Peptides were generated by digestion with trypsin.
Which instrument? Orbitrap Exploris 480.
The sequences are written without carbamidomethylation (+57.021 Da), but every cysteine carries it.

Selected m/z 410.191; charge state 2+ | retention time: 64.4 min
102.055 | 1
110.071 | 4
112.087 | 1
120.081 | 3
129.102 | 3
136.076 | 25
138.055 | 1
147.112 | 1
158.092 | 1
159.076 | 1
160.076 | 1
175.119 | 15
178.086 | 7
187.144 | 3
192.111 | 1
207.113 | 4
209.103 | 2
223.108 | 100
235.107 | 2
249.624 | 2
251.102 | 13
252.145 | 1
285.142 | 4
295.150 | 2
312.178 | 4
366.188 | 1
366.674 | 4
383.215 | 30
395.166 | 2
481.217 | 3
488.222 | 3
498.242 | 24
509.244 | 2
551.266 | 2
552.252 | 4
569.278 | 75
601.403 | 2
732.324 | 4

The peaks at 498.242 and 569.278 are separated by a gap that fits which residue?
Gap of 71.036 observed, consistent with residue mass 71.037 for alanine (A).

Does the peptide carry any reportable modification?
No, there is none to report.

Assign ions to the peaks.
H immonium = 110.07; R-NH3 immonium = 112.09; Y immonium = 136.08; y1-NH3 = 158.09; y1 = 175.12; YA-CO internal = 207.11; AH internal = 209.10; a2 = 223.11; YA internal = 235.11; y4^2 = 249.62; b2 = 251.10; y5^2 = 285.14; y2-NH3 = 295.15; y2 = 312.18; y3-NH3 = 366.19; y6^2 = 366.67; y3 = 383.22; ADAH internal = 395.17; y4-NH3 = 481.22; y4 = 498.24; y5-H2O = 551.27; y5-NH3 = 552.25; y5 = 569.28

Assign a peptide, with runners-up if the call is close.
SYADAHR
Confidence: secure
Lower-ranked matches: none

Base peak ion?
The m/z 223.108 peak is a2, meaning the first 2 residues (SY), charge 1+, minus CO.

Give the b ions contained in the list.
b2.

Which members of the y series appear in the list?
y1, y2, y3, y4, y5 and y6.